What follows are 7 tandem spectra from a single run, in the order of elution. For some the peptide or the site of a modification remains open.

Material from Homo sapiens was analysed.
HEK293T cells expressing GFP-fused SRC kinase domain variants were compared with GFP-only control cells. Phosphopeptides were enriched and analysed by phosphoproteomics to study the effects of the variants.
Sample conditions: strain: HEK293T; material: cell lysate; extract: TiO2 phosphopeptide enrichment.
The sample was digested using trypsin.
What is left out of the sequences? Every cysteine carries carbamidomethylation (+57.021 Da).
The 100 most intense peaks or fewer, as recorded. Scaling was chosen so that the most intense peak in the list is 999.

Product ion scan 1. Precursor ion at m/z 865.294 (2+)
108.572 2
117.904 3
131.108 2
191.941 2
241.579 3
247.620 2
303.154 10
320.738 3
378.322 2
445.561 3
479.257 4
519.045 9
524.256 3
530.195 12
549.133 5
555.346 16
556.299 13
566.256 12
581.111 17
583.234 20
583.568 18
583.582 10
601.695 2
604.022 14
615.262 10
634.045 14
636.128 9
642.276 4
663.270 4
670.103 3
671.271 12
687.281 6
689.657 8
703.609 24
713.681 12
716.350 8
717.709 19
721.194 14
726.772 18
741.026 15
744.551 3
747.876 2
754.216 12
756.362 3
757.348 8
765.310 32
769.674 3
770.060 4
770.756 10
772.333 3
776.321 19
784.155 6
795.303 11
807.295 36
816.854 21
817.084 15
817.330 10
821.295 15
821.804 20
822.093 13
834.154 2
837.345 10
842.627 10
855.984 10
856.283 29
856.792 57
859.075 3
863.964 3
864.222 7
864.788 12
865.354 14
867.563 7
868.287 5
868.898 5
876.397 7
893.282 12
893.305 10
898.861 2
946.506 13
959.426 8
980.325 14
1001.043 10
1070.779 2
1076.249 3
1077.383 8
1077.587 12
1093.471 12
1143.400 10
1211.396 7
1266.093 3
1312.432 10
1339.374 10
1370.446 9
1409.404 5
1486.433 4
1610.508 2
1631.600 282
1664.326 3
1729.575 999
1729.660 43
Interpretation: RSHDS(+79.97)DDSDY(+79.97)ASSK
How sure: 15%
Could also be: RSHDS(+79.97)DDSDYASS(+79.97)K (confidence 10%); RS(+79.97)HDSDDSDYASS(+79.97)K (confidence 10%); RSHDS(+79.97)DDSDYAS(+79.97)SK (confidence 5%); anything else (confidence 60%)
The peaks do not settle the modification site.
Peak labels (top candidate): 795.303 is b(7)-H3PO4, 856.283 is precursor-H2O++, 856.792 is precursor-NH3++, 893.282 is b(7), 980.325 is b(8), 1409.404 is b(11), 1486.433 is y(12), 1729.575 is precursor

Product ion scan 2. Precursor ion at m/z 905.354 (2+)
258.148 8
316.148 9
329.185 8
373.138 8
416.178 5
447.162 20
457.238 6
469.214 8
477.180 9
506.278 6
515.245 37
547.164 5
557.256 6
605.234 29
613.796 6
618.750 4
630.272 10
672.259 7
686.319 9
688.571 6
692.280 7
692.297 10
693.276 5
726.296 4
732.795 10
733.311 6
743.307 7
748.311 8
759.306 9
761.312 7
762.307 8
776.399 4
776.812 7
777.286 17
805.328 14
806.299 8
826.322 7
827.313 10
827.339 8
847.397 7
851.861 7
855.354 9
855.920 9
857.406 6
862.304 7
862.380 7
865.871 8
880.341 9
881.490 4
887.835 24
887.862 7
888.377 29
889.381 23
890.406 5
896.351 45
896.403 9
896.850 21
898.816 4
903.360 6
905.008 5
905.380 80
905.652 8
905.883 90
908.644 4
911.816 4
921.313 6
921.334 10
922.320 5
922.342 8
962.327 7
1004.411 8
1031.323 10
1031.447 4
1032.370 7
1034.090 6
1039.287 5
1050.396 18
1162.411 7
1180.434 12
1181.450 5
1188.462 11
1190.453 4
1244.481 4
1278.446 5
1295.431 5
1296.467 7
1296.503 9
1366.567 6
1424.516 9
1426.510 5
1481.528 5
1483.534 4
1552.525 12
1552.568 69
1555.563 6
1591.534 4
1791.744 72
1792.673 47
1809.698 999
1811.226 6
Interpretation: TGVAGEDMQDNSGTY(+79.97)GK
How sure: 90%
Peak labels: 258.148 is b(3), 329.185 is b(4), 447.162 is y(3), 515.245 is b(6), 605.234 is y(5), 630.272 is b(7), 743.307 is b(8)-H2O, 761.312 is b(8), 806.299 is y(7), 826.322 is y(15)++, 896.351 is precursor-H2O++, 896.850 is precursor-H2O++ 13C, 921.334 is y(8), 922.342 is y(8) 13C, 1032.370 is y(9)-NH3, 1162.411 is y(10)-H2O, 1180.434 is y(10), 1244.481 is b(13)-H2O, 1278.446 is y(11)-NH3, 1424.516 is y(12), 1481.528 is y(13), 1552.568 is y(14), 1809.698 is precursor

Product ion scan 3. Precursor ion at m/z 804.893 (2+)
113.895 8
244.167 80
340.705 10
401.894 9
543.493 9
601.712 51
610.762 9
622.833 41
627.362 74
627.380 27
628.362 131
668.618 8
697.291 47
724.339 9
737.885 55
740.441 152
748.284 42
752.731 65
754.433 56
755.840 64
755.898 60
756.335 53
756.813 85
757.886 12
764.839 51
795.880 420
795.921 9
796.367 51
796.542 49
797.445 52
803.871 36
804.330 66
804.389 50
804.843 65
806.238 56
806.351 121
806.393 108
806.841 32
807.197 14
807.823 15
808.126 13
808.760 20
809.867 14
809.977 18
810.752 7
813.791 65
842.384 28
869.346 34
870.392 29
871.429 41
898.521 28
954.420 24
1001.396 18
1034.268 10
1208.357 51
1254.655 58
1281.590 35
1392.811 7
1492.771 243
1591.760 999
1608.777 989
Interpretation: QKASS(+79.97)EGTIPQVQR
How sure: 45%
Could also be: QKAS(+79.97)SEGTIPQVQR (confidence 35%); QKASSEGT(+79.97)IPQVQR (confidence 10%)
The peaks do not settle the modification site.
Peak labels (top candidate): 627.362 is y(5), 740.441 is y(6), 869.346 is b(8), 898.521 is y(8), 1254.655 is y(12)-H3PO4, 1281.590 is y(11), 1608.777 is precursor

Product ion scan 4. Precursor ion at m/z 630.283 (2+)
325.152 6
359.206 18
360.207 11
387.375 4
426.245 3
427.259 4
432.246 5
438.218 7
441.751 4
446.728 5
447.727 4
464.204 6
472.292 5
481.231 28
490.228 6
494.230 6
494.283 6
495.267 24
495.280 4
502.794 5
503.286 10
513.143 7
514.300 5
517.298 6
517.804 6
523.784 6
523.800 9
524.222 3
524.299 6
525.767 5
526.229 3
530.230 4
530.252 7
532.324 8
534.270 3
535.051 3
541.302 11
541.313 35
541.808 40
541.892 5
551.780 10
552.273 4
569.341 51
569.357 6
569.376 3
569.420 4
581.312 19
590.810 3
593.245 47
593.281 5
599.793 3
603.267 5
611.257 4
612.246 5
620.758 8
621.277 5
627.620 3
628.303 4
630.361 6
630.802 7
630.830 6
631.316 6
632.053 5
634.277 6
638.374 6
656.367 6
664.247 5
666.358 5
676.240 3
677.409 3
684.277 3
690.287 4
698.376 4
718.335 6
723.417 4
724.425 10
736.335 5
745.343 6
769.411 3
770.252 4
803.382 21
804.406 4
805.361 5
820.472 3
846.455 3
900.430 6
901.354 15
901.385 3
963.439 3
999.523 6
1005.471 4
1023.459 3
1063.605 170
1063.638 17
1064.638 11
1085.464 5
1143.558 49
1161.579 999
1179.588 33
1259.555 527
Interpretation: SLS(+79.97)RS(+79.97)PLPSR
How sure: 70%
Could also be: S(+79.97)LSRS(+79.97)PLPSR (confidence 15%)
The peaks do not settle the modification site.
Peak labels (top candidate): 359.206 is y(3), 426.245 is b(4)-H3PO4, 438.218 is y(7)-NH3++, 446.728 is y(7)++, 472.292 is y(4), 481.231 is y(8)-H3PO4++, 494.230 is b(9)-H3PO4++, 524.222 is b(4), 530.230 is y(8)++, 569.341 is y(5), 593.245 is b(5)-H3PO4, 621.277 is precursor-H2O++, 638.374 is y(6)-H3PO4, 690.287 is b(6)-H3PO4, 718.335 is y(6)-H2O, 736.335 is y(6), 770.252 is b(6)-H2O, 803.382 is b(7)-H3PO4, 900.430 is b(8)-H3PO4, 901.354 is b(7), 1085.464 is b(9), 1259.555 is precursor

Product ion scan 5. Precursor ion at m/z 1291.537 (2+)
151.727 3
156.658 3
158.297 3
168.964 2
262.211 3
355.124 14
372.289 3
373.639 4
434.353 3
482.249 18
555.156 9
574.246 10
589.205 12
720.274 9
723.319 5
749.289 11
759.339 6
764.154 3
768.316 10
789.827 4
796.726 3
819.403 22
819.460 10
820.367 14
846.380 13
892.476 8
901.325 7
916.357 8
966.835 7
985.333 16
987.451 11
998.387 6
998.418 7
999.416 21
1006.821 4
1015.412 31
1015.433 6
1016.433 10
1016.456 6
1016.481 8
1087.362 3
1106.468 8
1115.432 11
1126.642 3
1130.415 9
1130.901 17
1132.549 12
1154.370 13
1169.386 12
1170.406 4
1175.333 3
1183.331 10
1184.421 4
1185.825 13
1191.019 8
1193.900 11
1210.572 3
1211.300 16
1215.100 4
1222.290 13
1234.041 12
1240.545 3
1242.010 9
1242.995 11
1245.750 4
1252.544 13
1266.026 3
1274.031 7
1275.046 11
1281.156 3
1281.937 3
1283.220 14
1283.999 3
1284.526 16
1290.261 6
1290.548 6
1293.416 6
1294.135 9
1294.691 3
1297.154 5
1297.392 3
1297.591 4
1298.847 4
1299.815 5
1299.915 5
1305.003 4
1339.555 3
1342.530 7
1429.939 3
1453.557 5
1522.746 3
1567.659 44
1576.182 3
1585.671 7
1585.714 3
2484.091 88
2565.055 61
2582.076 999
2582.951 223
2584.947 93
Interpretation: QENCGAQQVPAGPGTST(+79.97)PPSS(+79.97)PVR
How sure: 20%
Could also be: QENCGAQQVPAGPGTS(+79.97)TPPSS(+79.97)PVR (confidence 10%); QENCGAQQVPAGPGTSTPPS(+79.97)S(+79.97)PVR (confidence 5%); QENCGAQQVPAGPGT(+79.97)STPPSS(+79.97)PVR (confidence 5%); anything else (confidence 60%)
The peaks do not settle the modification site.
Peak labels (top candidate): 355.124 is b(3)-NH3, 589.205 is b(5), 916.357 is b(8), 998.387 is b(9)-NH3, 1015.412 is b(9), 1240.545 is b(12), 1342.530 is y(12), 1453.557 is y(14)-NH3, 1567.659 is y(15), 2582.076 is precursor

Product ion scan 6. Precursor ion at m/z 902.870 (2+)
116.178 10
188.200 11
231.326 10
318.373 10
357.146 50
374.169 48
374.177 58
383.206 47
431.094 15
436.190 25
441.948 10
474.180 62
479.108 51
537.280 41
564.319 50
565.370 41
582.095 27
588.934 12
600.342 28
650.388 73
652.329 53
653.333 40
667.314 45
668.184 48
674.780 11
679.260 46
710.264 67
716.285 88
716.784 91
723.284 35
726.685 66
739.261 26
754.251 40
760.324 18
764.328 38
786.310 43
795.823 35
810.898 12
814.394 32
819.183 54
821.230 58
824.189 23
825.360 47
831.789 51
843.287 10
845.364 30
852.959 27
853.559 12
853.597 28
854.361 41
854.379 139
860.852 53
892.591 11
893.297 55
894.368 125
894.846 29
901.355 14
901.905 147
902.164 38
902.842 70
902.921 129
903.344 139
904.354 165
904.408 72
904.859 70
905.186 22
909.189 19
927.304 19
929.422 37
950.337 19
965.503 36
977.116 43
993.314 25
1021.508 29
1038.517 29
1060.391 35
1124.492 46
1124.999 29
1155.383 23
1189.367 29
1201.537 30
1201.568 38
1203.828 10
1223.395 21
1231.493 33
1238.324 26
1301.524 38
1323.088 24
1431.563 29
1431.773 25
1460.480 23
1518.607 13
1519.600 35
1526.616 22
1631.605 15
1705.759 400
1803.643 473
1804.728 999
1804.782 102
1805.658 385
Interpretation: SQASPS(+79.97)EDEETFELR
How sure: 30%
Could also be: SQASPSEDEET(+79.97)FELR (confidence 25%); anything else (confidence 45%)
The peaks do not settle the modification site.
Peak labels (top candidate): 357.146 is b(4)-NH3, 374.169 is b(4), 564.319 is y(4), 667.314 is y(11)-H3PO4++, 716.285 is y(11)++, 716.784 is y(11)++ 13C, 786.310 is y(13)-H2O++, 894.368 is precursor-NH3++, 993.314 is b(9)-H2O, 1223.395 is b(11)-H2O, 1431.563 is y(11), 1518.607 is y(12), 1804.728 is precursor

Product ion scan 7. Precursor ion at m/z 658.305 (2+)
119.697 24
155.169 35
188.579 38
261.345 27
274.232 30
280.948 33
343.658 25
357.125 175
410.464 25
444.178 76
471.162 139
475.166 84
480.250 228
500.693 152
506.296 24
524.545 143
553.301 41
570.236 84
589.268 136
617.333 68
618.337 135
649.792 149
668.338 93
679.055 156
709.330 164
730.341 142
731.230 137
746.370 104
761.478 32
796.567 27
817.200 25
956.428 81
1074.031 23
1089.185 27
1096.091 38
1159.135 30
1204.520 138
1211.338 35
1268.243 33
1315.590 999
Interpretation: IY(+79.97)NVEPLMEK
How sure: 90%
Peak labels: 357.125 is b(2), 471.162 is b(3), 480.250 is y(8)++, 570.236 is b(4), 617.333 is y(5), 649.792 is precursor-NH3++, 746.370 is y(6)